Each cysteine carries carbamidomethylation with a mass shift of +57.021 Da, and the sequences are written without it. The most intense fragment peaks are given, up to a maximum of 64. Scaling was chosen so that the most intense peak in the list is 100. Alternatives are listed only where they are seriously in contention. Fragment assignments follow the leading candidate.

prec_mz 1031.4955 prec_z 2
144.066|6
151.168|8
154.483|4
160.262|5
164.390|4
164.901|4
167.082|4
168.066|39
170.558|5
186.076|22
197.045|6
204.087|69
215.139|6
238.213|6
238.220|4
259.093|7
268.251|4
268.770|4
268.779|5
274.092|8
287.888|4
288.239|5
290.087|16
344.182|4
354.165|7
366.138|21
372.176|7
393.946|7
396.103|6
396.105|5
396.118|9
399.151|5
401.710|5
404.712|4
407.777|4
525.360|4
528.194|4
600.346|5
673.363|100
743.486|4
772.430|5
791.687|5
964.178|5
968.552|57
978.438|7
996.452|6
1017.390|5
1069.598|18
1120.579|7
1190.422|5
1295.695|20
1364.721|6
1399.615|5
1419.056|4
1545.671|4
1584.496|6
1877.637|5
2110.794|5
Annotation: {"673.363": "y6", "772.430": "y7 +V", "968.552": "y9 +PV", "1069.598": "y10 +T", "1295.695": "y12 +PE", "372.176": "b3 +ELE", "1364.721": "y13-H3PO4", "354.165": "b3-H2O", "996.452": "b9-H3PO4", "215.139": "a2", "344.182": "a3", "396.118": "internal EVS[Phospho]"}
Sequence: ELEEVS[Phospho]PETPVVPATTQR
Assignment confidence: 0.90
Mods: phosphorylation on S6; Formula: C85H141N22O35P; Calculated mass: 2060.9667 Da; Precursor mass error: +4.7 ppm; Protein: Plectin (PLEC, Q15149); Protein positions: 144-161; Measured neutral mass: 2060.976 Da; Order not shown by the fragments: E1-E3, E4-S6, P7-E8, P10-V11, P13-R18

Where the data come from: Taxon: Homo sapiens. Anti-HA immunoprecipitation of HA-RelA from U2OS lysates, trypsin digestion, TiO2 phosphopeptide enrichment; nanoLC C18 80 min gradient on Q Exactive HF, DDA top 10; Progenesis QI label-free, MASCOT/Proteome Discoverer search. Recorded for this sample: strain: U2OS expressing HA-RelA; material: HA-RelA immunoprecipitate from cell lysate; genotype: stable HA-RelA expression; extract: TiO2 phosphopeptide enrichment; medium: DMEM with 10% fetal bovine serum. Cleaved with trypsin. MS/MS on Q Exactive HF, fragmentation by CID.